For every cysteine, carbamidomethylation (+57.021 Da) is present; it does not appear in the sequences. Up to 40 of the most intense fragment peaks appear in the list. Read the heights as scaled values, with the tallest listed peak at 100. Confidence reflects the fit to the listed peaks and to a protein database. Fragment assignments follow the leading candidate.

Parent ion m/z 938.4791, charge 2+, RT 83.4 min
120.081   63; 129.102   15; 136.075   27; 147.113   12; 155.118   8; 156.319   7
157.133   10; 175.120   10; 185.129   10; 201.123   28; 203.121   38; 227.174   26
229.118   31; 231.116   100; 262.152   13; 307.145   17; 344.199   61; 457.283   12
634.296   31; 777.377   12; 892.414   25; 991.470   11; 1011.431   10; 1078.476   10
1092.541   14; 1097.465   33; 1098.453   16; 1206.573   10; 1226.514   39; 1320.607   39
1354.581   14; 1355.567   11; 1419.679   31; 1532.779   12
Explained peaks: y1 +K at 147.113, y2 +C at 307.145, y6 at 777.377, y7 +D at 892.414, y8 +V at 991.470, y9 +T at 1092.541, y10 +N at 1206.573, y11 +N at 1320.607, y12 +V at 1419.679, y13 +L at 1532.779, b2 +VM at 231.116, b3 +I at 344.199, b4 +L at 457.283, y1-H2O at 129.102, a2 at 203.121, int TV at 201.123, int IL at 227.174, int DL at 229.118
Sequence: VMILVNNTVDEDLLCK, 99%
Molecular formula: C80H138N20O27S2 | Precursor error: -2.4 ppm | Bonds covered: 11 of 15 | From protein: VHS domain-containing protein (LOC101253775, A0A3Q7G344) | Taxon: Solanum lycopersicum | Measured neutral mass: 1874.944 Da | Residues the ladder does not order: V1-M2, E11-L14

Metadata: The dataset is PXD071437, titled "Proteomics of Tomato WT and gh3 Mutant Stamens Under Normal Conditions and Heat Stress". Species: Solanum lycopersicum. Conditions of this sample: strain: Micro-Tom; material: stamens from 10 mm floral buds. Cleaved with trypsin. The spectra were recorded on Q Exactive.